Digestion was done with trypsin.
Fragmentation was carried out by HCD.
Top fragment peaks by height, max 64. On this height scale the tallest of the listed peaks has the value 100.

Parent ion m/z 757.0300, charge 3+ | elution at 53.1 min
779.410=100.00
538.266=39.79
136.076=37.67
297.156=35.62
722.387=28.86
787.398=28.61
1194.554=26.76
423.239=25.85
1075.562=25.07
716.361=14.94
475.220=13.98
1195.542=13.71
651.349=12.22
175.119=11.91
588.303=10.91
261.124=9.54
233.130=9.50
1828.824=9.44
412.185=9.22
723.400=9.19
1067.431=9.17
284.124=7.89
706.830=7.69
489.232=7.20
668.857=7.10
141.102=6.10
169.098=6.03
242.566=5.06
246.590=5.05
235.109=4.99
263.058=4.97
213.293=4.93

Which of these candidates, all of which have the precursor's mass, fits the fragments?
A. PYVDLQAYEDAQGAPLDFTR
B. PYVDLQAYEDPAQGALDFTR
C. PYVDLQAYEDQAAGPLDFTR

(B)
b and y ion matches: 11 for A, 13 for B and 11 for C.

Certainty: 99%
Annotated peaks: Imm-Y 136.076; int PA-CO 141.102; int PA 169.098; y1 175.119; a2 233.130; int AY 235.109; b2 261.124; int DPA 284.124; int PAQ 297.156; int DPAQ 412.185; y3 423.239; b4 475.220; y4 538.266; b5 588.303; y5 651.349; b6 716.361; y6 722.387; y7 779.410; b7 787.398; y10 1075.562; b10 1194.554; b17-H2O 1828.824